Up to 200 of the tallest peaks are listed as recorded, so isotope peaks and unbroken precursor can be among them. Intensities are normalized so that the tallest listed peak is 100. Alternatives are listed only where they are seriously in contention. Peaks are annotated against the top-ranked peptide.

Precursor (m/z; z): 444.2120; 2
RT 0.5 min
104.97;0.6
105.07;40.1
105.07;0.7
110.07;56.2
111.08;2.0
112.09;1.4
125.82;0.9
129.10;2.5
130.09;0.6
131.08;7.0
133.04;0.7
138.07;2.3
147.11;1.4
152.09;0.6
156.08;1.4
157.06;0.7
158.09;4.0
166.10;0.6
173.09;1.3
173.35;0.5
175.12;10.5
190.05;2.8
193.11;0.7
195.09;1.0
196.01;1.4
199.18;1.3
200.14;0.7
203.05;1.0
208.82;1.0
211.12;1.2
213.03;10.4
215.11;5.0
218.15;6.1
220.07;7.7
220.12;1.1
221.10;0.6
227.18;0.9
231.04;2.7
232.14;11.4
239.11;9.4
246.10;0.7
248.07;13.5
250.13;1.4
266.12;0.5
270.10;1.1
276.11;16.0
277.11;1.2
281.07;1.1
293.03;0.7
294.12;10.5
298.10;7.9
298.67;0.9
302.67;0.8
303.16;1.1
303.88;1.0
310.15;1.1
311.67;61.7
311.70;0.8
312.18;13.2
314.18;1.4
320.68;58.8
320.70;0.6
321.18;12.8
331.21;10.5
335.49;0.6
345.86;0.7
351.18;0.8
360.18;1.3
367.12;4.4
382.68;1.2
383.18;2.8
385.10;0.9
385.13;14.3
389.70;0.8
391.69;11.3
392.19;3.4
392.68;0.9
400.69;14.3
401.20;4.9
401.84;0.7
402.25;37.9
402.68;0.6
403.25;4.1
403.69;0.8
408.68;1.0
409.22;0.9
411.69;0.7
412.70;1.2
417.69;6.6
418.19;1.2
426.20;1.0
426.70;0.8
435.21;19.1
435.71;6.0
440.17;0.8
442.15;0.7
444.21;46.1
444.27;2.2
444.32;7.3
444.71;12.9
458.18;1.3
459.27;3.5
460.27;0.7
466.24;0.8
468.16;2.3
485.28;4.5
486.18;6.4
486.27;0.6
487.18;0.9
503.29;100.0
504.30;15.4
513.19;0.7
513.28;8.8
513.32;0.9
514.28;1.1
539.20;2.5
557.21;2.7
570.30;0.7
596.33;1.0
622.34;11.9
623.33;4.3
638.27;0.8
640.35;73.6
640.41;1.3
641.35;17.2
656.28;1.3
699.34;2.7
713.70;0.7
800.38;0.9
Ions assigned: 175.12 is y1+ | 232.14 is y2+ | 331.21 is y3+ | 402.25 is y4+ | 503.29 is y5+ | 640.35 is y6+ | 320.68 is y6++ | 800.38 is y7+ | 400.69 is y7++ | 248.07 is b2+ | 385.13 is b3+ | 486.18 is b4+ | 557.21 is b5+ | 656.28 is b6+ | 158.09 is y1-NH3+ | 215.11 is y2-NH3+ | 314.18 is y3-NH3+ | 485.28 is y5-H2O+ | 486.27 is y5-NH3+ | 622.34 is y6-H2O+ | 311.67 is y6-H2O++ | 391.69 is y7-H2O++ | 392.19 is y7-NH3++ | 367.12 is b3-H2O+ | 468.16 is b4-H2O+ | 539.20 is b5-H2O+ | 270.10 is b5-H2O++ | 638.27 is b6-H2O+ | 220.07 is a2+ | 458.18 is a4+ | 435.21 is precursor-H2O++ | 444.21 is precursor++ | 173.09 is internal TA | 211.12 is internal HT-CO | 221.10 is internal HT-H2O | 239.11 is internal HT | 298.10 is internal C[+57.0215]H | 310.15 is internal HTA | 409.22 is internal HTAV | 110.07 is immonium H | 112.09 is immonium R-NH3 | 133.04 is immonium C(cam) | 111.08 is immonium H M+1 | 312.18 is y6-H2O++ M+1 | 321.18 is y6++ M+1 | 401.20 is y7++ M+1 | 403.25 is y4+ M+1 | 435.71 is precursor-H2O++ M+1 | 444.71 is precursor++ M+1 | 487.18 is b4+ M+1 | 504.30 is y5+ M+1 | 641.35 is y6+ M+1
Top hit: SC[+57.0215]HTAVGR
Match confidence: almost certain
Runners-up: nothing close
Mods: carbamidomethylation on C2; Elemental formula: C34H58N14O12S; Calculated mass: 886.4079 Da; Precursor mass error: +1.7 ppm; Bond coverage: 7 of 7; Neutral mass: 886.409 Da

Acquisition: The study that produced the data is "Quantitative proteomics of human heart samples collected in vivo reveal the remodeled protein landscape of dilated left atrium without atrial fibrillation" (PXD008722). The sample material stems from Homo sapiens. Recorded for this sample: material: right atrium biopsy; clinical group: mitral valve regurgitation; fraction: 7. The digestion used trypsin. Note that the data were acquired on Q Exactive with HCD fragmentation.